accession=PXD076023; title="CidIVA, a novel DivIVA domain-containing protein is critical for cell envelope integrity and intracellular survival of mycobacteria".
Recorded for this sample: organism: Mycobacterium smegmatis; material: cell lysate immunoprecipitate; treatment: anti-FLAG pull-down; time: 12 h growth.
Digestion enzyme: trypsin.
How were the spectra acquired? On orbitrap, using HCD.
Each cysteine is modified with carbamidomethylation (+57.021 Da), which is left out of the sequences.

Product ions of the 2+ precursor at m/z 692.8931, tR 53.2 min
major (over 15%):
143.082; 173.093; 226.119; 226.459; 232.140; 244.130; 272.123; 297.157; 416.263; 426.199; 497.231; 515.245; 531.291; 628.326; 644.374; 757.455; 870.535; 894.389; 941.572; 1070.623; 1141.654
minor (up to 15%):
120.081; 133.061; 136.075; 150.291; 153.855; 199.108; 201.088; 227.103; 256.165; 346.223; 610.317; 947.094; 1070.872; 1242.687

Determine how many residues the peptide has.
Residues: 14.

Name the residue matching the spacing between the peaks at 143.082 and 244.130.
The spacing of 101.048 matches threonine (T), whose residue mass is 101.048.

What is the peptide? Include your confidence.
AATAEALLLDALGR (prob. 99%)

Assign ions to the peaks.
143.08 (b2); 173.09 (AT internal); 201.09 (AE internal); 226.12 (b3-H2O); 232.14 (y2); 244.13 (b3); 272.12 (AEA internal); 297.16 (b4-H2O); 416.26 (y4); 426.20 (b5-H2O); 497.23 (b6-H2O); 515.25 (b6); 531.29 (y5); 610.32 (b7-H2O); 628.33 (b7); 644.37 (y6); 757.46 (y7); 870.54 (y8); 941.57 (y9); 1070.62 (y10); 1141.65 (y11); 1242.69 (y12)

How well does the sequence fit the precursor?
Calc. m/z 692.8934, error -0.4 ppm.

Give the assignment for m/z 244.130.
For m/z 244.130, the assignment is b3: the first 3 residues (AAT), charge 1+.

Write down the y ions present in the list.
y2, y4, y5, y6, y7, y8, y9, y10, y11 and y12.